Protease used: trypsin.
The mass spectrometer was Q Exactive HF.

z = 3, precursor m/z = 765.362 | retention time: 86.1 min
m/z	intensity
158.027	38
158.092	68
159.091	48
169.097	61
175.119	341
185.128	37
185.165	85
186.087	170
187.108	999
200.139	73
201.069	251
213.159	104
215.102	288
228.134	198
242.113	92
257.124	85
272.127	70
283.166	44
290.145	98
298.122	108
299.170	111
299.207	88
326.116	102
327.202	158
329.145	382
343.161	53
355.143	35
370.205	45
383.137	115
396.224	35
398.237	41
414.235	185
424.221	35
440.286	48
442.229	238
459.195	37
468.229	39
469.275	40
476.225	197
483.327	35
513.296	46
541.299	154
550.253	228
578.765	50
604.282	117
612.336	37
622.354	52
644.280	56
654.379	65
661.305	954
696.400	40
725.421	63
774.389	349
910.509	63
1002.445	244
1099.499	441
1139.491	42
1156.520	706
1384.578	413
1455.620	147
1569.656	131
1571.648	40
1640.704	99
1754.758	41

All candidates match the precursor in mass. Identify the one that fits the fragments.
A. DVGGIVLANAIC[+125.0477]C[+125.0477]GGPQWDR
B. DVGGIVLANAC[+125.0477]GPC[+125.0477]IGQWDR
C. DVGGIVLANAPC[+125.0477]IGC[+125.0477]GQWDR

Final answer: B, DVGGIVLANAC[+125.0477]GPC[+125.0477]IGQWDR. Ion matches (b and y): 16 for A, 22 for B and 17 for C.

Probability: 99%
Annotated peaks: 175.119 [y1] | 290.145 [y2] | 476.225 [y3] | 604.282 [y4] | 661.305 [y5] | 774.389 [y6] | 1002.445 [y7] | 1099.499 [y8] | 550.253 [y8++] | 1156.520 [y9] | 578.765 [y9++] | 1384.578 [y10] | 1455.620 [y11] | 1569.656 [y12] | 1640.704 [y13] | 215.102 [b2] | 272.127 [b3] | 329.145 [b4] | 442.229 [b5] | 541.299 [b6] | 654.379 [b7] | 725.421 [b8] | 158.092 [y1-NH3] | 459.195 [y3-NH3] | 644.280 [y5-NH3] | 1139.491 [y9-NH3] | 424.221 [b5-H2O] | 187.108 [a2] | 414.235 [a5] | 185.128 [internal-LA] | 185.165 [internal-IV-CO] | 186.087 [internal-AN] | 213.159 [internal-IV] | 228.134 [internal-GGI] | 257.124 [internal-ANA] | 298.122 [internal-PC[+125.0477]-CO] | 299.170 [internal-LAN] | 326.116 [internal-PC[+125.0477]] | 327.202 [internal-VGGI] | 383.137 [internal-C[+125.0477]GP] | 398.237 [internal-VLAN] | 159.091 [W immonium]